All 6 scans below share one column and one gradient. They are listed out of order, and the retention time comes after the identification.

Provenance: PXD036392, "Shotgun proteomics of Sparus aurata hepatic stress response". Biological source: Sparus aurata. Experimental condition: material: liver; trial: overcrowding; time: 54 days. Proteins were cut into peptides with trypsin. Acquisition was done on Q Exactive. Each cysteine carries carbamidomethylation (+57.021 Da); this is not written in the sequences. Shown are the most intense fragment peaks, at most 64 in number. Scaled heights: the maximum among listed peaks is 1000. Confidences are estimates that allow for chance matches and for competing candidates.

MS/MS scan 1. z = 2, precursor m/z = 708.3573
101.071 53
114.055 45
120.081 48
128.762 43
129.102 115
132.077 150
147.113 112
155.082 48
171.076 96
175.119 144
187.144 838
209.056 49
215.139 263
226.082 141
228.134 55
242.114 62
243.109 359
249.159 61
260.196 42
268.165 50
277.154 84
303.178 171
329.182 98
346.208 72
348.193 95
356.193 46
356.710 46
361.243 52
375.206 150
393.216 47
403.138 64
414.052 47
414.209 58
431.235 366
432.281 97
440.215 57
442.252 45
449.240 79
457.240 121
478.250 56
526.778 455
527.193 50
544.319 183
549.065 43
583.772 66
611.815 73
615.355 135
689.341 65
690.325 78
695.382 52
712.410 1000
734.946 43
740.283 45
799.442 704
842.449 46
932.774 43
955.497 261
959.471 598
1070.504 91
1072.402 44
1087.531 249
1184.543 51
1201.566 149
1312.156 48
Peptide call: TLNQCSPALQQR
Chance of being right: 0.99
Not ruled out: n/a
Assigned peaks:
m/z 175.119: y1
m/z 303.178: y2
m/z 431.235: y3
m/z 544.319: y4
m/z 615.355: y5
m/z 712.410: y6
m/z 356.710: y6 2+
m/z 799.442: y7
m/z 959.471: y8
m/z 1087.531: y9
m/z 1201.566: y10
m/z 215.139: b2
m/z 329.182: b3
m/z 457.240: b4
m/z 414.209: y3-NH3
m/z 695.382: y6-NH3
m/z 348.193: y6-NH3 2+
m/z 1070.504: y9-NH3
m/z 1184.543: y10-NH3
m/z 440.215: b4-NH3
m/z 187.144: a2
m/z 228.134: int. LN
m/z 243.109: int. NQ
m/z 356.193: int. LNQ
m/z 403.138: int. NQC
m/z 101.071: Q immonium
tR = 30.3 min

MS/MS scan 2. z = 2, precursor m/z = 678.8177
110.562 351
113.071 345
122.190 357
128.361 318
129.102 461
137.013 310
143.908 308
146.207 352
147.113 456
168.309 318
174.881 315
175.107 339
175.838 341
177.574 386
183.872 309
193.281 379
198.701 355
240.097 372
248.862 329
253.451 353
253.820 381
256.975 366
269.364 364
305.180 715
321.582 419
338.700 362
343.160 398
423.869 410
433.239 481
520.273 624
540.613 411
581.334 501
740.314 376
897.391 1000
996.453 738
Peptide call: GTTTVDDFSQGTK
Chance of being right: 0.99
Not ruled out: n/a
Assigned peaks:
m/z 147.113: y1
m/z 305.180: y3
m/z 433.239: y4
m/z 520.273: y5
m/z 897.391: y8
m/z 996.453: y9
m/z 129.102: y1-H2O
m/z 343.160: b4-H2O
tR = 34.7 min

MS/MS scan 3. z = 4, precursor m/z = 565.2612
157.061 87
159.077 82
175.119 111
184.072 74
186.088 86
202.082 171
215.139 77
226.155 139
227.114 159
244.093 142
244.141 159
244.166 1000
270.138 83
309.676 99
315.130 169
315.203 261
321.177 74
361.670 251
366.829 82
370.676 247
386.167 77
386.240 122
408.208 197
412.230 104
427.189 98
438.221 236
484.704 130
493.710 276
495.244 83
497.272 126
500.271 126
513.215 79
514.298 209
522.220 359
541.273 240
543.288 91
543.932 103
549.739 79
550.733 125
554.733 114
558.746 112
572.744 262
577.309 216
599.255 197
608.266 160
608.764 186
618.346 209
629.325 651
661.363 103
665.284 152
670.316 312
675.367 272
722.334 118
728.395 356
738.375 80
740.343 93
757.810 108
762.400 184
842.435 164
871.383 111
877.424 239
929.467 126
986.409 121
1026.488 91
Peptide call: GRSHTGGSMDGTANSNVDQAAPK
Chance of being right: 0.99
Not ruled out: n/a
Assigned peaks:
m/z 244.166: y2
m/z 315.203: y3
m/z 386.240: y4
m/z 514.298: y5
m/z 629.325: y6
m/z 728.395: y7
m/z 842.435: y8
m/z 929.467: y9
m/z 438.221: b4
m/z 270.138: b5 2+
m/z 740.343: b8
m/z 370.676: b8 2+
m/z 871.383: b9
m/z 986.409: b10
m/z 493.710: b10 2+
m/z 522.220: b11 2+
m/z 572.744: b12 2+
m/z 608.266: b13 2+
m/z 665.284: b14 2+
m/z 226.155: y2-H2O
m/z 497.272: y5-NH3
m/z 1026.488: y10-NH3
m/z 722.334: b8-H2O
m/z 361.670: b8-H2O 2+
m/z 427.189: b9-H2O 2+
m/z 484.704: b10-H2O 2+
m/z 513.215: b11-H2O 2+
m/z 599.255: b13-H2O 2+
m/z 159.077: int. TG
m/z 184.072: int. NS-H2O
m/z 186.088: int. AN
m/z 202.082: int. NS
m/z 244.093: int. DQ
m/z 244.141: int. RS
m/z 315.130: int. DQA
m/z 386.167: int. DQAA
m/z 608.764: b13 2+ isotope
tR = 19.9 min

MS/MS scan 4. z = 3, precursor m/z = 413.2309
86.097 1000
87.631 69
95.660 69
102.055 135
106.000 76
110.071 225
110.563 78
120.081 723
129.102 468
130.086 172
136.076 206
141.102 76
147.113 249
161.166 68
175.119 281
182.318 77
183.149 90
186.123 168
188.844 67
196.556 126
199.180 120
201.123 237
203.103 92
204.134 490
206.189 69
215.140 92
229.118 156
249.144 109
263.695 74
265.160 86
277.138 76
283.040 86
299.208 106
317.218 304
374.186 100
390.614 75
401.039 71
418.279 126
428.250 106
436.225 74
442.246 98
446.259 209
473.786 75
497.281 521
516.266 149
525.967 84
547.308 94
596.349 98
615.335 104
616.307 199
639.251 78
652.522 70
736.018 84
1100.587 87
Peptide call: KLGFTGSTEIGK
Chance of being right: 0.99
Not ruled out: n/a
Assigned peaks:
m/z 147.113: y1
m/z 204.134: y2
m/z 317.218: y3
m/z 446.259: y4
m/z 547.308: y5
m/z 299.208: b3
m/z 129.102: y1-H2O
m/z 130.086: y1-NH3
m/z 186.123: y2-H2O
m/z 428.250: y4-H2O
m/z 141.102: b3-H2O 2+
m/z 265.160: b5-H2O 2+
m/z 86.097: L/I immonium
m/z 102.055: E immonium
m/z 120.081: F immonium
tR = 38.6 min

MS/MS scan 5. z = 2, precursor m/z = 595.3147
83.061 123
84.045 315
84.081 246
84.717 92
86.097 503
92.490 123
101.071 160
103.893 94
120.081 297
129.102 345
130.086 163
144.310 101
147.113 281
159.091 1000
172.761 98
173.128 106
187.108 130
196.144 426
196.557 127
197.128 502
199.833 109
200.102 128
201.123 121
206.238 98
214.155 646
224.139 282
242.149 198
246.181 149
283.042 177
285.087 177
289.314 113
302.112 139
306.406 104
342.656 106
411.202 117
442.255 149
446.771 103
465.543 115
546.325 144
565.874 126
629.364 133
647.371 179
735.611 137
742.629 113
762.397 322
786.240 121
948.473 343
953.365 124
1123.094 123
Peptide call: QLWDTAQTVK
Chance of being right: 0.99
Not ruled out: n/a
Assigned peaks:
m/z 147.113: y1
m/z 246.181: y2
m/z 546.325: y5
m/z 647.371: y6
m/z 762.397: y7
m/z 948.473: y8
m/z 242.149: b2
m/z 129.102: y1-H2O
m/z 130.086: y1-NH3
m/z 629.364: y6-H2O
m/z 224.139: b2-H2O
m/z 411.202: b3-NH3
m/z 101.071: a1
m/z 214.155: a2
m/z 173.128: int. TV-CO
m/z 200.102: int. AQ
m/z 201.123: int. TV
m/z 302.112: int. WD
m/z 84.045: Q-NH3 immonium
m/z 84.081: K-NH3 immonium
m/z 86.097: L/I immonium
m/z 159.091: W immonium
tR = 60.1 min

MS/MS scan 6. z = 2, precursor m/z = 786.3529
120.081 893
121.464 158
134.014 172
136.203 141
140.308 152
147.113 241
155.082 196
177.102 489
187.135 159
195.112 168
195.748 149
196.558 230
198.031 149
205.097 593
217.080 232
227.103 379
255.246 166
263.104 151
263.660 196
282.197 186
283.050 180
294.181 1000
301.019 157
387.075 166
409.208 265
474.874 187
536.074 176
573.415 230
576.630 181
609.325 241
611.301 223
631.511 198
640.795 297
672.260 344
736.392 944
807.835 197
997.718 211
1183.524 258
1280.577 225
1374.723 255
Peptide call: GFSPGTDWDTVDFK
Chance of being right: 0.99
Not ruled out: n/a
Assigned peaks:
m/z 147.113: y1
m/z 294.181: y2
m/z 409.208: y3
m/z 609.325: y5
m/z 1183.524: y10
m/z 1280.577: y11
m/z 640.795: y11 2+
m/z 205.097: b2
m/z 177.102: a2
m/z 155.082: int. PG
m/z 217.080: int. TD
m/z 263.104: int. DF
m/z 672.260: int. PGTDWD
m/z 120.081: F immonium
tR = 108.5 min